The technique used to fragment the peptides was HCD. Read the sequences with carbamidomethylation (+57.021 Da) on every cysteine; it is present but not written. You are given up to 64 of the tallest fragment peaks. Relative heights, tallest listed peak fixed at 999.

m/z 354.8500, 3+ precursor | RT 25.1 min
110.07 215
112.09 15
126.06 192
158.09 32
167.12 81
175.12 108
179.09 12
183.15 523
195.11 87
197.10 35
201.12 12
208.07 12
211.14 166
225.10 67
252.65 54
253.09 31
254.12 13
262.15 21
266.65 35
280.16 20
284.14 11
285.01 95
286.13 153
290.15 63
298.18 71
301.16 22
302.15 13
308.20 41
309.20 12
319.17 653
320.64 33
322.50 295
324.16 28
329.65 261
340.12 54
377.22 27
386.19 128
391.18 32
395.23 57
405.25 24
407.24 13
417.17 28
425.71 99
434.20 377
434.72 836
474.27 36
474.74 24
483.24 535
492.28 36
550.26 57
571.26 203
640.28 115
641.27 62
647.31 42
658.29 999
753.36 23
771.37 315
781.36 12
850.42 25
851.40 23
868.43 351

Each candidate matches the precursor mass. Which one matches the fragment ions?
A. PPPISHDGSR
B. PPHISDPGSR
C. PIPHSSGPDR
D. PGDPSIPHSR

Answer: A (PPPISHDGSR).

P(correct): 0.99
Peak identities:
| m/z | ion |
|---|---|
| 110.07 | immonium H |
| 112.09 | immonium R-NH3 |
| 158.09 | y1-NH3 |
| 167.12 | a2 |
| 175.12 | y1 |
| 183.15 | int. PI-CO |
| 195.11 | b2 |
| 197.10 | int. SH-CO |
| 201.12 | int. IS |
| 211.14 | int. PI |
| 225.10 | int. SH |
| 253.09 | int. HD |
| 262.15 | y2 |
| 280.16 | int. PIS-H2O |
| 286.13 | y5^2+ |
| 290.15 | y8^3+ |
| 298.18 | int. PIS |
| 301.16 | y3-H2O |
| 302.15 | y3-NH3 |
| 308.20 | int. PPI |
| 319.17 | y3 |
| 320.64 | y6-H2O^2+ |
| 322.50 | y9^3+ |
| 329.65 | y6^2+ |
| 340.12 | int. SHD |
| 386.19 | y7^2+ |
| 395.23 | int. PPIS |
| 405.25 | b4 |
| 417.17 | y4-NH3 |
| 425.71 | y8-H2O^2+ |
| 434.20 | y4 |
| 434.72 | y8^2+ |
| 474.27 | b5-H2O |
| 483.24 | y9^2+ |
| 492.28 | b5 |
| 550.26 | int. PISHD |
| 571.26 | y5 |
| 640.28 | y6-H2O |
| 647.31 | int. PPISHD |
| 658.29 | y6 |
| 753.36 | y7-H2O |
| 771.37 | y7 |
| 850.42 | y8-H2O |
| 851.40 | y8-NH3 |
| 868.43 | y8 |